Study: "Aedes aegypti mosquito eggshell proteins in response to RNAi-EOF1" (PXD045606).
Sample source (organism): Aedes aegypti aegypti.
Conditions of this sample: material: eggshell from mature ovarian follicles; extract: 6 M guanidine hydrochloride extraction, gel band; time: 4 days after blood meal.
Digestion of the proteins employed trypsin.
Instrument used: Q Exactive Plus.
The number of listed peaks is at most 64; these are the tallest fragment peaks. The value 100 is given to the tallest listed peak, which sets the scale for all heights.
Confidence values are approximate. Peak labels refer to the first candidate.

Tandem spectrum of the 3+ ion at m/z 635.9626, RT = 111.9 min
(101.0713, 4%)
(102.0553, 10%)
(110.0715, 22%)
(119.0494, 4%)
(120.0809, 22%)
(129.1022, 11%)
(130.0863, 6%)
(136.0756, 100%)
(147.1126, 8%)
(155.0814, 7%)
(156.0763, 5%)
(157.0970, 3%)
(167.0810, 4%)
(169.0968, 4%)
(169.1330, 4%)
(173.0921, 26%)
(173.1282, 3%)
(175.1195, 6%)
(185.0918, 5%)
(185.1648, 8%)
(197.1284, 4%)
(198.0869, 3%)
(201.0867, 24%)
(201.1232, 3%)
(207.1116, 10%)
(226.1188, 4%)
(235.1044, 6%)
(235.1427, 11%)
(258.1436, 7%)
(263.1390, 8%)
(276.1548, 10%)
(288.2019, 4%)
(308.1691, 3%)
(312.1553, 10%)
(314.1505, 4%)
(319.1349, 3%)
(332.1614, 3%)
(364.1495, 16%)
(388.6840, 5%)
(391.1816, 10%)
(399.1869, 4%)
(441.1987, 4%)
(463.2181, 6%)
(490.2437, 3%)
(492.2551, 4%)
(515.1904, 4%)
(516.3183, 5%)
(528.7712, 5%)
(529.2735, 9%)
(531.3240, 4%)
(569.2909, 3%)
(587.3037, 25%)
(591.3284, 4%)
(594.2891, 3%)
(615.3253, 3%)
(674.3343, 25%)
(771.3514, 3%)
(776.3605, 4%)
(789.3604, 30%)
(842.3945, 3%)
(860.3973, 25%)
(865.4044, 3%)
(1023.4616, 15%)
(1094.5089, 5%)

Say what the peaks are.
147.1126 [y1 +K], 276.1548 [y2 +E], 391.1816 [y3 +D], 587.3037 [y5 +PV], 674.3343 [y6 +S], 789.3604 [y7 +D], 860.3973 [y8 +A], 1023.4616 [y9 +Y], 201.0867 [b2 +AE], 364.1495 [b3 +Y], 463.2181 [b4 +V], 129.1022 [y1-H2O], 130.0863 [y1-NH3], 258.1436 [y2-H2O], 569.2909 [y5-H2O], 771.3514 [y7-H2O], 842.3945 [y8-H2O], 865.4044 [b8-H2O], 173.0921 [a2], 157.0970 [internal SP-CO], 167.0810 [internal SP-H2O], 169.1330 [internal PV-CO], 185.0918 [internal SP], 197.1284 [internal PV], 235.1427 [internal YV-CO], 263.1390 [internal YV], 312.1553 [internal PVD], 399.1869 [internal DSPV], 441.1987 [internal PVDE], 102.0553 [immonium E], 120.0809 [immonium F], 136.0756 [immonium Y]

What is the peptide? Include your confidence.
* AEYVFTTAYADSPVDEK 0.99

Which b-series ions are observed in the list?
b2, b3 and b4.